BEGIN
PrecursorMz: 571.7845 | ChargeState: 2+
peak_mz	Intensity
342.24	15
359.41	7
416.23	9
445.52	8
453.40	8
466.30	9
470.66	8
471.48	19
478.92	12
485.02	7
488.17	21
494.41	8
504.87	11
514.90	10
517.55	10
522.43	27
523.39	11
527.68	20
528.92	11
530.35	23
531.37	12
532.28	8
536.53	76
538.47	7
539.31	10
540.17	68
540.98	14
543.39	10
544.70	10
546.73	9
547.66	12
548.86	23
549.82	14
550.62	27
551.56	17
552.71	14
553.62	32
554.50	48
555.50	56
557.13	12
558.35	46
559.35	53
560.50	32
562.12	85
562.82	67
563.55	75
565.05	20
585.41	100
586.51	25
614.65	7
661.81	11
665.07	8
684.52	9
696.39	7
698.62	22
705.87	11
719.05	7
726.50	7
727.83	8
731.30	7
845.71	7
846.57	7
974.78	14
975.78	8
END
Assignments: 585.41 -> y5; 698.62 -> y6; 536.53 -> y9++; 558.35 -> b5; 342.24 -> y3-H2O; 488.17 -> y4 or y8++; 562.82 -> parent-H2O++; 586.51 -> y5 isotope
Proposed peptide: APEM(+15.99)LPQANR
Reliability: 0.99
Modified residues: oxidation on M4; Mass error: -0.5 ppm; Intensity explained: 27%; Cleavages seen: 3 of 9; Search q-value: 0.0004; Species: Selaginella moellendorffii; Residues the ladder does not order: P2-M4, P6-R10

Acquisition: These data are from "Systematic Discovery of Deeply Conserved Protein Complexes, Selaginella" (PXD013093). The sample material stems from Selaginella moellendorffii. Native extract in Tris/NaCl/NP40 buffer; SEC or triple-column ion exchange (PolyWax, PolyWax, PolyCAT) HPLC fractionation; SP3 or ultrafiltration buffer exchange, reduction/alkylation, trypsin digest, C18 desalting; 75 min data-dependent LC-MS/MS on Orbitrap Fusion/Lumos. Sample conditions: run type: fraction series; material: green tissue; extract: native protein extract, size exclusion chromatography; fraction: SEC fraction 12. The protease used was trypsin. Run on Orbitrap Fusion Lumos. Fragment m/z values are accurate only to about 0.5.